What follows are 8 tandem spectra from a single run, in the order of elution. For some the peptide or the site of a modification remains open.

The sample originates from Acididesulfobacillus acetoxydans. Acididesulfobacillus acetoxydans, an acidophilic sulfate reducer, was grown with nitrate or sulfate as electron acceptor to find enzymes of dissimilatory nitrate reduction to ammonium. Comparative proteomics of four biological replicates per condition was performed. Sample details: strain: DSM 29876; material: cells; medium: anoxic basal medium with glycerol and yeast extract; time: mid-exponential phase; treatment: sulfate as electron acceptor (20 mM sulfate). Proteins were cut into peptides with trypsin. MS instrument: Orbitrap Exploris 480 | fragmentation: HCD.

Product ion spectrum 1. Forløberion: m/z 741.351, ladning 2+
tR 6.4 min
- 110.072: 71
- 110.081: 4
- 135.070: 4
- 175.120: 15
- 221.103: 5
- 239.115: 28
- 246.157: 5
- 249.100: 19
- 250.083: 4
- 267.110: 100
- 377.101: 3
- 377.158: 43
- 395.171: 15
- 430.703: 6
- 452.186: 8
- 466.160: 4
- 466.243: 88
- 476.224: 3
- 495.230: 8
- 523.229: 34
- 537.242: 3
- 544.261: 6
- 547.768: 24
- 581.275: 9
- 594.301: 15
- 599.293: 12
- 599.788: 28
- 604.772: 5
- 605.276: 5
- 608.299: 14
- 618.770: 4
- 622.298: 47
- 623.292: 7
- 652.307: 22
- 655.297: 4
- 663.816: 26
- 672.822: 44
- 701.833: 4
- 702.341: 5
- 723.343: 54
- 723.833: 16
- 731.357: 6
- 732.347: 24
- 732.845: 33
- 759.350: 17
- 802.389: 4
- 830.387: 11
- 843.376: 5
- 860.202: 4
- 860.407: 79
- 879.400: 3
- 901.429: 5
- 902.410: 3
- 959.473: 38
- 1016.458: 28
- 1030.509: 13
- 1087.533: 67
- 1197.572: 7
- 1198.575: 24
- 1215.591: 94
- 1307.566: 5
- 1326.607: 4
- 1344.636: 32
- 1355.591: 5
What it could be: {"HEQGAVHAADGYAR": 0.99}
Formula: C62H92N22O21 | Calculated mass: 1480.6807 Da | Matched intensity: 91% | Protein match: Acetolactate synthase (DEACI_2360, A0A8S0VX83)
Marked peaks: y1 (175.120), y2 (246.157), y4 (466.243), y5 (581.275), y6 (652.307), y7 (723.343), y8 (860.407), y8²⁺ (430.703), y9 (959.473), y10 (1030.509), y11 (1087.533), y12 (1215.591), y12²⁺ (608.299), y13 (1344.636), y13²⁺ (672.822), b2 (267.110), b3 (395.171), b4 (452.186), b5 (523.229), b6 (622.298), b7 (759.350), b8 (830.387), b9 (901.429), b10 (1016.458), b11²⁺ (537.242), b12²⁺ (618.770), b13 (1307.566), y8-NH3 (843.376), y12-H2O (1197.572), y12-NH3 (1198.575), y12-H2O²⁺ (599.293), y12-NH3²⁺ (599.788), y13-H2O (1326.607), y13-H2O²⁺ (663.816), b2-H2O (249.100), b3-H2O (377.158), b6-NH3 (605.276), a2 (239.115), a5 (495.230), a6 (594.301), a7 (731.357), parent-H2O²⁺ (732.347), parent-NH3²⁺ (732.845), Imm-H (110.072)

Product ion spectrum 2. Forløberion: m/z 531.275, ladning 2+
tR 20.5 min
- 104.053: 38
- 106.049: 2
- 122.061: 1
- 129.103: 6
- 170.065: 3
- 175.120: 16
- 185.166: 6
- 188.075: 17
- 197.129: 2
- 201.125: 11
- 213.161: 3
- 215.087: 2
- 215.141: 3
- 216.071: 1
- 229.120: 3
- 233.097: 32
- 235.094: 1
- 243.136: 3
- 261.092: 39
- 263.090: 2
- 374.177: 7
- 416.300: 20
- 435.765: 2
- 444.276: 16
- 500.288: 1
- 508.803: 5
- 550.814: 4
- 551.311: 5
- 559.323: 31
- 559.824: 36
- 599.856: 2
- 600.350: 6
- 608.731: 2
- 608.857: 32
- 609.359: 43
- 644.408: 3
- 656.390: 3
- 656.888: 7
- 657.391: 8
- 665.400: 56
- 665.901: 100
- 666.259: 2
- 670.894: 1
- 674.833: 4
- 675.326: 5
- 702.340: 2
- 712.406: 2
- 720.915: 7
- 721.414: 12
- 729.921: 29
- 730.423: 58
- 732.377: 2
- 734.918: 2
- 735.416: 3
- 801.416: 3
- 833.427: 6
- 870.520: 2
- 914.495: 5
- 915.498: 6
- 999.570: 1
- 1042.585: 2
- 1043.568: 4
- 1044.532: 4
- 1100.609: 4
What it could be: {"DLTDEEVLK": 0.90}
Formula: C45H76N10O19 | Calculated mass: 1060.5288 Da | Matched intensity: 4% | Protein match: Large ribosomal subunit protein uL29 (rpmC, A0A8S0W6U4)
Marked peaks: y6 (732.377), y7 (833.427), b2 (229.120), y1-H2O (129.103), a2 (201.125)

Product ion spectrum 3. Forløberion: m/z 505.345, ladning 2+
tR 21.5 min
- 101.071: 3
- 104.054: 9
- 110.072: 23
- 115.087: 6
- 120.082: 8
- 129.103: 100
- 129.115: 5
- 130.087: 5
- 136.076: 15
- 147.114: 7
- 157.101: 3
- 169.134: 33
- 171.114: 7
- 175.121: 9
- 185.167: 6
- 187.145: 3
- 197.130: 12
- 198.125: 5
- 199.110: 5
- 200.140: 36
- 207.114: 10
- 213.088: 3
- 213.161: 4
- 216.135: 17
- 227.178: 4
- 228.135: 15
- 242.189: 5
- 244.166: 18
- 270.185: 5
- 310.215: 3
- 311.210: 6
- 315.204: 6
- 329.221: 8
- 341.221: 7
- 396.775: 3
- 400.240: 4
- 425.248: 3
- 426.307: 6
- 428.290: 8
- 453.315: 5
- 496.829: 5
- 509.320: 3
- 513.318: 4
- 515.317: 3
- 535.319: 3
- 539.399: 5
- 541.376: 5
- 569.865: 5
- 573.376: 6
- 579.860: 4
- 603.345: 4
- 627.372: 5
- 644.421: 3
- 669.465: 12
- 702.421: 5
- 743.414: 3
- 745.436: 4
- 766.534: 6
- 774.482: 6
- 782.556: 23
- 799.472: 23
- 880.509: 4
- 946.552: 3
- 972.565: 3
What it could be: {"NILKIIAPK": 0.99}
Formula: C48H88N12O11 | Calculated mass: 1008.6696 Da | Matched intensity: 44% | Protein match: 4Fe-4S ferredoxin-type, iron-sulphur binding domain protein (DEACI_2849, A0A8S0XC87)
Marked peaks: y1 (147.114), y2 (244.166), y3 (315.204), y4 (428.290), y5 (541.376), y6 (669.465), y7 (782.556), b2 (228.135), b3 (341.221), b7 (766.534), y1-H2O (129.103), y1-NH3 (130.087), a2 (200.140), parent-NH3²⁺ (496.829), int KIIA (426.307)

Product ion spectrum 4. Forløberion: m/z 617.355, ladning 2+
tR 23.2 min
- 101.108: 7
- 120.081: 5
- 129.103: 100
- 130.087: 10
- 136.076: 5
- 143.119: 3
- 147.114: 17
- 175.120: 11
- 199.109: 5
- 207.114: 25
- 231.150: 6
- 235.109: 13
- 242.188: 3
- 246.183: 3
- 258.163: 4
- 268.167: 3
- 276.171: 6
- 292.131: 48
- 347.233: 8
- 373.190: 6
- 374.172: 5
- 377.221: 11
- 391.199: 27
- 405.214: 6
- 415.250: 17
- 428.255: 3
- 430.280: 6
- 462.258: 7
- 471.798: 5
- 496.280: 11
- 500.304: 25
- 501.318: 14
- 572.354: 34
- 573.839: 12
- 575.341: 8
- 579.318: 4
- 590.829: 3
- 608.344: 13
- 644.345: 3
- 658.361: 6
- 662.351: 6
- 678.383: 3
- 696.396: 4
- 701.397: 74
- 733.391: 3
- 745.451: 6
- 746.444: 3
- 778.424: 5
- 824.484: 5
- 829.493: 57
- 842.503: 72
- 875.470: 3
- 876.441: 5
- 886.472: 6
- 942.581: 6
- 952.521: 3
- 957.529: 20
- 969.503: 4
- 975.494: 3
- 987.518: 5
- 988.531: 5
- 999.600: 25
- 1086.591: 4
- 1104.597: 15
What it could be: {"SFGLKEAAALAR": 0.99}
Formula: C55H92N16O16 | Calculated mass: 1232.6877 Da | Matched intensity: 51% | Protein match: Histidinol-phosphate aminotransferase (hisC, A0A8S0W986)
Marked peaks: y1 (175.120), y4 (430.280), y5 (501.318), y6 (572.354), y7 (701.397), y8 (829.493), y8²⁺ (415.250), y9 (942.581), y9²⁺ (471.798), y10 (999.600), y10²⁺ (500.304), y11²⁺ (573.839), b2 (235.109), b3 (292.131), b4 (405.214), b6 (662.351), b7 (733.391), b9 (875.470), b6-H2O (644.345), a2 (207.114), a4 (377.221), parent-H2O²⁺ (608.344), int LK (242.188), int GLKE (428.255), Imm-K (101.108), Imm-F (120.081)

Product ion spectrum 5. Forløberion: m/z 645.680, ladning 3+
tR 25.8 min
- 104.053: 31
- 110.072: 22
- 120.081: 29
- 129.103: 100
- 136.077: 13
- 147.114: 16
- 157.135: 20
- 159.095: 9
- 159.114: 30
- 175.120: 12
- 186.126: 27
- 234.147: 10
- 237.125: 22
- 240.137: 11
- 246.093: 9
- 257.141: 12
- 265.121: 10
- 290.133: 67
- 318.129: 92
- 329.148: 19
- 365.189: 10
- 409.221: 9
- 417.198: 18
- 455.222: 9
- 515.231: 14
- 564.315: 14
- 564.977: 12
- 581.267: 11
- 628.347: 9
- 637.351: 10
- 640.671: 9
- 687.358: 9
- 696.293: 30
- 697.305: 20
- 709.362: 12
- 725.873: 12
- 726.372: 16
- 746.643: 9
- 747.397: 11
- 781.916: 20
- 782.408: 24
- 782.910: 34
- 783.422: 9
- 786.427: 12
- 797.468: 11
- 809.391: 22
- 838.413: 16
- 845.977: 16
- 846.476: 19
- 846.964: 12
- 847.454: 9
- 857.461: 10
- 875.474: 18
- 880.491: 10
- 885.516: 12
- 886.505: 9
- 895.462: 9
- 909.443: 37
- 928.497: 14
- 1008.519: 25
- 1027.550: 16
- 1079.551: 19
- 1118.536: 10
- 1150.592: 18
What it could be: {"SVGKLAALEEKLGDDYAR": 0.90}
Formula: C84H139N23O29 | Calculated mass: 1934.0109 Da | Matched intensity: 17% | Protein match: Glutamine--fructose-6-phosphate aminotransferase [isomerizing] (glmS, A0A8S0VW29)
Marked peaks: y1 (175.120), y3 (409.221), y6 (696.293), y7 (809.391), y13²⁺ (725.873), y14²⁺ (782.408), a2 (159.114), Imm-Y (136.077), y13²⁺ isotope (726.372), y14²⁺ isotope (782.910)
Probably mixed in: MNKAELVAAVAEKTDMSK [z=3] - y1 (147.114), y2 (234.147), b2 (246.093), y3 (365.189), y5 (581.267), b6 (687.358), y6 (709.362), b7 (786.427), b8 (857.461), y8 (909.443), b9 (928.497), y10 (1079.551), y11 (1150.592)

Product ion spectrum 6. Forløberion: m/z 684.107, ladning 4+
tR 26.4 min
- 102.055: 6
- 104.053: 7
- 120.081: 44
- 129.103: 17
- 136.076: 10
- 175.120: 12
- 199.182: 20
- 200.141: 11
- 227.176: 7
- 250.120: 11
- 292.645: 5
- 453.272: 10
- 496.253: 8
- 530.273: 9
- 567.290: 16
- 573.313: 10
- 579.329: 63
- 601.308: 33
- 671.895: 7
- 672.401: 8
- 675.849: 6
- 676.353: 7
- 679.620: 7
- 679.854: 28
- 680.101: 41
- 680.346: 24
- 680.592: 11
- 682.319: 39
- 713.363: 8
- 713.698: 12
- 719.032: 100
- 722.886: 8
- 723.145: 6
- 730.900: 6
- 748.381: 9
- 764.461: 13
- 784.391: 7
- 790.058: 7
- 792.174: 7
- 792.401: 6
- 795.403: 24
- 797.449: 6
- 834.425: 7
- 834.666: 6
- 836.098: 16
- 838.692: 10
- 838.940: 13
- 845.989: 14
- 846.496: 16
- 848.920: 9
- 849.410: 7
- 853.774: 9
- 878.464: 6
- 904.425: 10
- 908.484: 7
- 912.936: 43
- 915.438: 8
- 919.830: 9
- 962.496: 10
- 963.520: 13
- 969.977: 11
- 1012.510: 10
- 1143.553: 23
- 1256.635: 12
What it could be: {"PIRPDERDYMAQINEAKEFVRR": 0.60}
Marked peaks: y1 (175.120), y7²⁺ (453.272), y12²⁺ (730.900), y17³⁺ (719.032), b5 (579.329), b21³⁺ (853.774), b13-H2O²⁺ (784.391), b19-H2O²⁺ (1143.553), parent-NH3⁴⁺ (679.854), Imm-E (102.055), Imm-M (104.053), Imm-F (120.081), Imm-Y (136.076), parent-NH3⁴⁺ isotope (680.101), parent-NH3⁴⁺ 2nd isotope (680.346), parent-NH3⁴⁺ 3rd isotope (680.592)

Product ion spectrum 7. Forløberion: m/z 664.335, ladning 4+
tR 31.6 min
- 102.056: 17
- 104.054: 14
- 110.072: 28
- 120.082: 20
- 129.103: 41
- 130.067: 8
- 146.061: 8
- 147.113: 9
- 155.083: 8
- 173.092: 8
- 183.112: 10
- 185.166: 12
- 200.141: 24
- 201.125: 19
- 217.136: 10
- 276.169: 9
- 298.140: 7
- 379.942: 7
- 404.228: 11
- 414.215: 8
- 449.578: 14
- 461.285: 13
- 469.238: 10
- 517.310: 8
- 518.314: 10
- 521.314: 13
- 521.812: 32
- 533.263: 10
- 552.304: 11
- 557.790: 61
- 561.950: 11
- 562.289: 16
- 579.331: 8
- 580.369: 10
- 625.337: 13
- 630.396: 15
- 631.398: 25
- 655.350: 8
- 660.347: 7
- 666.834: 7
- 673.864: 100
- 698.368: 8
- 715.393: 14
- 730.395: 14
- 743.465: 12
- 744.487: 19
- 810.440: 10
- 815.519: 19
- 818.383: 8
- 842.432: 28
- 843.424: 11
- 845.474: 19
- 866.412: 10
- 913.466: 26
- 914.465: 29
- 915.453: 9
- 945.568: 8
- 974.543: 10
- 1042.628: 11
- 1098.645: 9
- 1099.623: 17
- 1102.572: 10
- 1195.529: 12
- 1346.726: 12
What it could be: {"MVHTPWNEEAIPFQEAAEIGTRK": 0.90}
Formula: C118H180N32O36S | Calculated mass: 2653.2959 Da | Matched intensity: 36% | Protein match: Stage IV sporulation protein A (DEACI_2607, A0A8S0Y3G1)
Marked peaks: y1 (147.113), y4 (461.285), y8 (845.474), y9 (974.543), y10 (1102.572), y11²⁺ (625.337), y12 (1346.726), y12²⁺ (673.864), y12³⁺ (449.578), y13²⁺ (730.395), b7 (866.412), b10 (1195.529), y1-H2O (129.103), Imm-E (102.056), Imm-M (104.054), Imm-H (110.072), Imm-F (120.082)

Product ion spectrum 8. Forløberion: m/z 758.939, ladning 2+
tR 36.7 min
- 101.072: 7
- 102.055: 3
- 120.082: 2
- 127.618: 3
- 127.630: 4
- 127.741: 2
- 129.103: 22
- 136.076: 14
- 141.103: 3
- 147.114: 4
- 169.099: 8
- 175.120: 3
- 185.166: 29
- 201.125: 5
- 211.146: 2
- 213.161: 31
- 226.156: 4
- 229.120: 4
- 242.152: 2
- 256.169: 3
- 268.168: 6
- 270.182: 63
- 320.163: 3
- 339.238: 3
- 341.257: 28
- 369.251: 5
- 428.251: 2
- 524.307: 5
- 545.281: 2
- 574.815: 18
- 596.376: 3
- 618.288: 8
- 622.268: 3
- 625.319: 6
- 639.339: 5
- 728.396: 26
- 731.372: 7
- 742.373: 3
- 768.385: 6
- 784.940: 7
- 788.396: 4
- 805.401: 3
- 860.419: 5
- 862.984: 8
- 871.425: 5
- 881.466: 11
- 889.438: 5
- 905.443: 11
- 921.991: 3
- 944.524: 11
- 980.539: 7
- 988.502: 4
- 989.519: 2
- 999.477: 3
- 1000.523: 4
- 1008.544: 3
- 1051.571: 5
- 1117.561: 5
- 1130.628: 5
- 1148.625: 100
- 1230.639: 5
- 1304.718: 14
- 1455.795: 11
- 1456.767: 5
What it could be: {"IVGVPAVLEDYTLK": 0.99}
Formula: C71H117N15O21 | Calculated mass: 1515.8548 Da | Matched intensity: 65% | Protein match: 2-isopropylmalate synthase (leuA, A0A8S0XXB5)
Marked peaks: y1 (147.114), y4 (524.307), y5 (639.339), y6 (768.385), y7 (881.466), y8 (980.539), y9 (1051.571), y10 (1148.625), y10²⁺ (574.815), y12 (1304.718), b2 (213.161), b3 (270.182), b4 (369.251), y1-H2O (129.103), a2 (185.166), a4 (341.257), int PA-CO (141.103), int PA (169.099), int VPA (268.168), int PAVLED (625.319), Imm-E (102.055), Imm-Y (136.076)
Probably mixed in: LDYNKAAELQYGVIPKLEKELGEAEGR [z=4] - y1 (175.120), b2 (229.120), y6 (618.288), y7 (731.372), y8 (860.419), b8 (905.443), y10 (1117.561), y11 (1230.639), y13 (1455.795)